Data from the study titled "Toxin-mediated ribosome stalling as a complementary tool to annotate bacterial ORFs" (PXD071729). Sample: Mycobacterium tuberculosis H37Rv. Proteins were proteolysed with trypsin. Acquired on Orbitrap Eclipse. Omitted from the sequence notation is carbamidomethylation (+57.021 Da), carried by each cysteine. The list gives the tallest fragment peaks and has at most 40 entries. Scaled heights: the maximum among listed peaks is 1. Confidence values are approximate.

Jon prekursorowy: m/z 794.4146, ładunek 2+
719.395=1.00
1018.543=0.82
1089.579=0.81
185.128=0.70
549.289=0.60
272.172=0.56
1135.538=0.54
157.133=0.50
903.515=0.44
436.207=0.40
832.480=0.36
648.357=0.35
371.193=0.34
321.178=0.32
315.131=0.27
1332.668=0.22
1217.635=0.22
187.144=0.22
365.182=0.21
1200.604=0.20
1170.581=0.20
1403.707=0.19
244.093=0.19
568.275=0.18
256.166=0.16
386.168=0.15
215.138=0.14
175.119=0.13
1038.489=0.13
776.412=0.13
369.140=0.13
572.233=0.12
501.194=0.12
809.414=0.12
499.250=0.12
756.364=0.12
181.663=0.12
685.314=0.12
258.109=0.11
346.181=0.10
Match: LAADQADAIAVLDSSK
Confidence: high, 99%
Could also be: none
Modified residues: none; Explained intensity: 73%; Cleavages seen: 12 of 15; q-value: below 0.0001; Source protein: Probable glutamine synthetase GlnA3 (Glutamine synthase) (GS-I) (glnA3, O07752); Neutral mass: 1586.815 Da; Residues whose order the peaks leave open: L1-A2, S14-K16
Peaks accounted for:
ion	m/z
y(3)	321.178
y(4)	436.207
y(5)	549.289
y(6)	648.357
y(7)	719.395
y(8)	832.480
y(9)	903.515
y(10)	1018.543
y(11)	1089.579
y(12)	1217.635
y(13)	1332.668
y(14)	1403.707
b(2)	185.128
b(3)	256.166
b(4)	371.193
b(5)	499.250
b(7)	685.314
y(12)-NH3	1200.604
a(2)	157.133
internal-DQ	244.093
internal-AAD	258.109
internal-ADQ	315.131
internal-AADQ	386.168